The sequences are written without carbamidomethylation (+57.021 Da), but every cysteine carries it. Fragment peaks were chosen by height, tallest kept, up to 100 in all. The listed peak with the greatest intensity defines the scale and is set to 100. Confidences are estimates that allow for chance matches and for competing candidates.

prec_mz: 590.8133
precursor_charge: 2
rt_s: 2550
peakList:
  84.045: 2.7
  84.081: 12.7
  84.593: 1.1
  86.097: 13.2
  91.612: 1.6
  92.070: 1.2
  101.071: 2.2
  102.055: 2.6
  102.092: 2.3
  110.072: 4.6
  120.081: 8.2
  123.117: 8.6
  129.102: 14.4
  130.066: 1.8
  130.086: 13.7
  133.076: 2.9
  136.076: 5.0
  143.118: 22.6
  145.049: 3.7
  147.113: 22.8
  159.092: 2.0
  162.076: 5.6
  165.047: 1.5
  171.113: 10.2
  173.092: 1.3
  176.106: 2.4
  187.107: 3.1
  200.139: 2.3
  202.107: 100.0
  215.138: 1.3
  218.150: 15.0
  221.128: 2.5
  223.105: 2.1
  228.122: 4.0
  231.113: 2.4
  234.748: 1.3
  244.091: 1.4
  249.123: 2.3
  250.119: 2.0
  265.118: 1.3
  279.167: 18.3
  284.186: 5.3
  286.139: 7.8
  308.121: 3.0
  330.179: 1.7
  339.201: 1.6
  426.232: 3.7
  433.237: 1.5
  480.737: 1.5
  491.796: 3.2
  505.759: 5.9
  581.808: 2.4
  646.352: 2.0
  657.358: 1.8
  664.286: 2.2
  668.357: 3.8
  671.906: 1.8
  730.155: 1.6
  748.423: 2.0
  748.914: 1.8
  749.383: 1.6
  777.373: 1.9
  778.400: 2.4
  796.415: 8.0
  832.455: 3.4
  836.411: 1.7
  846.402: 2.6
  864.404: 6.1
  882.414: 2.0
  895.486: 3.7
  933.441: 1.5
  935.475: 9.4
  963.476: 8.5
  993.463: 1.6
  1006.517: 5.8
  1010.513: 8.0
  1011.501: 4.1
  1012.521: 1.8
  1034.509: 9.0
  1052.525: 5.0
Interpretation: GLDVQEISVAK with a sodium ion in place of a proton (+21.982 Da) (unlocalised)
Confidence in the match: 90%
From protein: Plasminogen (Plg, P20918)
Position in protein: 648-658
Protein's organism: Mus musculus
Labelled peaks: [(84.045, "imm Q-NH3"), (84.081, "imm K-NH3"), (86.097, "imm L/I"), (101.071, "imm Q"), (129.102, "y1-H2O"), (130.086, "y1-NH3"), (143.118, "a2"), (147.113, "y1"), (171.113, "b2"), (200.139, "y2-H2O"), (218.150, "y2"), (286.139, "b3"), (505.759, "y9^2"), (581.808, "precursor-H2O^2"), (664.286, "b6"), (668.357, "y6"), (749.383, "a7"), (777.373, "b7"), (778.400, "y7-H2O"), (796.415, "y7"), (836.411, "a8"), (846.402, "b8-H2O"), (864.404, "b8"), (895.486, "y8"), (935.475, "a9"), (963.476, "b9"), (1006.517, "a10"), (1010.513, "y9"), (1034.509, "b10")]

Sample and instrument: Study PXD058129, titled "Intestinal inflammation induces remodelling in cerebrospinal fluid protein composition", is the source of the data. This sample is of Mus musculus origin. Mice with colitis induced by dextran sodium sulfate were compared with control mice to test how peripheral intestinal inflammation changes cerebrospinal fluid protein composition. Label-free proteomics was run on single-animal CSF samples. For digestion, trypsin was used. Which instrument? Q Exactive.